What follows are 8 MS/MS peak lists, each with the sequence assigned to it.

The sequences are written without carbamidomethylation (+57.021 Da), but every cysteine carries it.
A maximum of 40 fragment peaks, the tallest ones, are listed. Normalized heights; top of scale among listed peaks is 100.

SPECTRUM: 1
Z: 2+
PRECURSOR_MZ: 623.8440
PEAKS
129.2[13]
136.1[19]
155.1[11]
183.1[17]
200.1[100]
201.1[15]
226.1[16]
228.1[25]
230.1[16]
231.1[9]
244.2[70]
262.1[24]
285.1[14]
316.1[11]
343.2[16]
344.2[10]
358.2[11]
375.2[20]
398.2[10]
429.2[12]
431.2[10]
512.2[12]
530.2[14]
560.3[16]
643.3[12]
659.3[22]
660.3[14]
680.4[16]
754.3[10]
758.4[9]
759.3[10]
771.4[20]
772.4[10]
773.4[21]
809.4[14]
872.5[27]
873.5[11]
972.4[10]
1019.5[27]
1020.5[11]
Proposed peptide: NLFTQNSVVPK
Estimated confidence: confident
Modifications: none | Calculated monoisotopic mass: 1245.6717 Da | Species: Trichodesmium erythraeum | Observed mass: 1245.673 Da
Ions assigned:
244.2  y2
343.2  y3
643.3  y6
771.4  y7
872.5  y8
1019.5  y9
228.1  b2
375.2  b3
226.1  y2-18
358.2  b3-17
200.1  a2
772.4  y7 iso1
873.5  y8 iso1
1020.5  y9 iso1

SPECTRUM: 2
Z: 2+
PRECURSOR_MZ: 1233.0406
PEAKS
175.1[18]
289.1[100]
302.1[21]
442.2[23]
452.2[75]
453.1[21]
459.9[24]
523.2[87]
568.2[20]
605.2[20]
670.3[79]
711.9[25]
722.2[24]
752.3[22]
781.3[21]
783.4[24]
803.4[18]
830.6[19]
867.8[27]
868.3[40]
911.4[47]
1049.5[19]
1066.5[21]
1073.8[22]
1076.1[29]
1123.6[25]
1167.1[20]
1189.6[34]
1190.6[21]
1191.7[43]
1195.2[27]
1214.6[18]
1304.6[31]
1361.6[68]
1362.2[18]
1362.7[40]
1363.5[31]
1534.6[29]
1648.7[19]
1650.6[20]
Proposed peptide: VTTTEGDIDGDGDYDQIFAYGGR
Estimated confidence: confident
Modifications: none | Calculated monoisotopic mass: 2464.0666 Da | Species: Trichodesmium erythraeum | Observed mass: 2464.067 Da
Ions assigned:
175.1  y1
289.1  y3
452.2  y4
523.2  y5
670.3  y6
783.4  y7
911.4  y8
1189.6  y10
1304.6  y11
1361.6  y12
1648.7  y15
302.1  b3
453.1  y4 iso1
1190.6  y10 iso1

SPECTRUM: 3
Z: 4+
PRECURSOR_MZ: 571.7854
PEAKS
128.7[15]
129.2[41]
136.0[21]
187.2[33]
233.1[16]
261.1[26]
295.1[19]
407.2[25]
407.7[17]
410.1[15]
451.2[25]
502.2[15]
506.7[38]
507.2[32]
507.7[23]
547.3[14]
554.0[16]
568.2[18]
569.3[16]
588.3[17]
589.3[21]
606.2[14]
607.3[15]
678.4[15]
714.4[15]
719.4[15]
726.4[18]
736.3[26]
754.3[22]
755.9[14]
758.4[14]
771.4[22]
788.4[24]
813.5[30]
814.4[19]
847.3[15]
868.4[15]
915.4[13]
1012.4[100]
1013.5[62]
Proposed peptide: QALHSSFPYLKPPSYNFCK
Estimated confidence: fairly confident
Modifications: only the fixed ones | Calculated monoisotopic mass: 2283.1147 Da | Species: Trichodesmium erythraeum | Observed mass: 2283.112 Da
Ions assigned:
568.2  y4
915.4  y7
1012.4  y8
506.7  y8^2
719.4  y18^3
771.4  b7
868.4  b8
129.2  y1-18
295.1  b3-18
606.2  b6-18
607.3  b6-17
754.3  b7-17
136.0  imm Y
1013.5  y8 iso1

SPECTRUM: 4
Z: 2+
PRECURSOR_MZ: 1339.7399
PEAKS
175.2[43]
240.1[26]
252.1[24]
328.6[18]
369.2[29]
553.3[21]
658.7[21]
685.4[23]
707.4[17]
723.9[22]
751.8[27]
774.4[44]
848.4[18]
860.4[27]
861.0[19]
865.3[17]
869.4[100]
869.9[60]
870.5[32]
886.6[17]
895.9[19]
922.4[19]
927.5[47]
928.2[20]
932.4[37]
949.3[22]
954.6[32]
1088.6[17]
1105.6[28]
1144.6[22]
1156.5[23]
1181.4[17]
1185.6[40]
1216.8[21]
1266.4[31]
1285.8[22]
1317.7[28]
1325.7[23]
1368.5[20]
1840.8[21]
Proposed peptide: AIIATIQDDSPVLRPEVATSLALER
Estimated confidence: fairly confident
Modifications: none | Calculated monoisotopic mass: 2677.4650 Da | Species: Trichodesmium erythraeum | Observed mass: 2677.465 Da
Ions assigned:
175.2  y1
860.4  y8
1088.6  y10
1185.6  y11
869.4  y16^2
927.5  y17^2
369.2  b4

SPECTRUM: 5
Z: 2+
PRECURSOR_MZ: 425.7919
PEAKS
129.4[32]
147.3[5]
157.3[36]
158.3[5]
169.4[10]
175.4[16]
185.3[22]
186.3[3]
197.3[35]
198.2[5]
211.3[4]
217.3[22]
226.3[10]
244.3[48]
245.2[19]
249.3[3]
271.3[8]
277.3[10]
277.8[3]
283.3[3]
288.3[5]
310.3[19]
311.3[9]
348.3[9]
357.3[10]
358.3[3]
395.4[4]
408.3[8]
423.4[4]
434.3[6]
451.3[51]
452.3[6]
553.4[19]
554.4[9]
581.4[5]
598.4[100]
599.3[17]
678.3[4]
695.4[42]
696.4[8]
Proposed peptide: ALIPVIPK
Estimated confidence: confident
Modifications: none | Calculated monoisotopic mass: 849.5688 Da | Species: Trichodesmium erythraeum | Observed mass: 849.569 Da
Ions assigned:
147.3  y1
244.3  y2
357.3  y3
553.4  y5
277.3  y5^2
185.3  b2
395.4  b4
226.3  y2-18
157.3  a2
358.3  y3 iso1
554.4  y5 iso1

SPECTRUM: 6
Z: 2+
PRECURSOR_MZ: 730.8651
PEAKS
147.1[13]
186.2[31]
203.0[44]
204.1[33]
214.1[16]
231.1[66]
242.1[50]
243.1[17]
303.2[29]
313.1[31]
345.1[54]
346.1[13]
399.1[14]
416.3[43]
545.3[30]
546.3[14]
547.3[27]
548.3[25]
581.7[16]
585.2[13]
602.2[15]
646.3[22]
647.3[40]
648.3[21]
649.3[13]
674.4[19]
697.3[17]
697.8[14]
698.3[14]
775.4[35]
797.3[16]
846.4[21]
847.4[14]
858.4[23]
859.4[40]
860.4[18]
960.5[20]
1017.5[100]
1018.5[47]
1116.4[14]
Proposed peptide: TENVGNATEEIVGK
Estimated confidence: confident
Modifications: none | Calculated monoisotopic mass: 1459.7155 Da | Species: Trichodesmium erythraeum | Observed mass: 1459.716 Da
Ions assigned:
147.1  y1
303.2  y3
416.3  y4
545.3  y5
674.4  y6
775.4  y7
846.4  y8
960.5  y9
1017.5  y10
1116.4  y11
231.1  b2
345.1  b3
399.1  y4-17
203.0  a2
546.3  y5 iso1
847.4  y8 iso1
1018.5  y10 iso1

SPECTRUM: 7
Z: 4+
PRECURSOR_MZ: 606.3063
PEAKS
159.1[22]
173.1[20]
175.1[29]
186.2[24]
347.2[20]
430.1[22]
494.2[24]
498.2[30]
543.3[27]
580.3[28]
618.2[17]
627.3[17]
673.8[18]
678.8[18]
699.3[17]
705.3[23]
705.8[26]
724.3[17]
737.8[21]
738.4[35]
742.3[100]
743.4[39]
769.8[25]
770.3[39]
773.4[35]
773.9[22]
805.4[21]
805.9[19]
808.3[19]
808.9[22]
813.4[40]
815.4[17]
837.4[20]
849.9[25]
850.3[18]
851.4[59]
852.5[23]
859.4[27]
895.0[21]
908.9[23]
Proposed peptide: RVEIEDAAEADRIFTVLM[Oxidation]GDR
Estimated confidence: confident
Modifications: oxidation on M18 | Calculated monoisotopic mass: 2421.1958 Da | Species: Trichodesmium erythraeum | Observed mass: 2421.196 Da
Ions assigned:
175.1  y1
347.2  y3
494.2  y4
705.3  y12^2
770.3  y13^2
805.4  y14^2
498.2  b4
627.3  b5
742.3  b6
813.4  b7
543.3  b10^2
678.8  b12^2
808.9  b14^2
859.4  b15^2
908.9  b16^2
724.3  b6-18
849.9  b15-18^2
743.4  b6 iso1

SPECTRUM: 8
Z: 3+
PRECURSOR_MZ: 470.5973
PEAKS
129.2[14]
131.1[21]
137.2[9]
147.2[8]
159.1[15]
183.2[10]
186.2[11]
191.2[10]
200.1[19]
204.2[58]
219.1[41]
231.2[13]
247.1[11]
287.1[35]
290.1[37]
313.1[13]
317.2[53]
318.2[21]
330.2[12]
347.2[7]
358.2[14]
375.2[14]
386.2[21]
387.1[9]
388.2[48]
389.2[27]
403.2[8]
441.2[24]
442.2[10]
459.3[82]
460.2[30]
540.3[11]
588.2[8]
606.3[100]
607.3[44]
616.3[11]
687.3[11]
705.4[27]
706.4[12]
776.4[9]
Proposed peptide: SAQVFTAVFAALGK
Estimated confidence: confident
Modifications: none | Calculated monoisotopic mass: 1408.7715 Da | Species: Trichodesmium erythraeum | Observed mass: 1408.770 Da
Ions assigned:
147.2  y1
204.2  y2
317.2  y3
388.2  y4
459.3  y5
606.3  y6
776.4  y8
159.1  b2
287.1  b3
386.2  b4
403.2  b8^2
129.2  y1-18
616.3  b6-18
687.3  b7-18
131.1  a2
358.2  a4
705.4  y7 or b7
460.2  y5 iso1
607.3  y6 iso1

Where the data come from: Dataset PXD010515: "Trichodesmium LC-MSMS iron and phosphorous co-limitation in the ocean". The sample originates from Trichodesmium erythraeum IMS101. Recorded for this sample: strain: IMS101. Protease: trypsin. Acquisition was done on Orbitrap Fusion. Expect fragment mass errors of up to 0.5 m/z.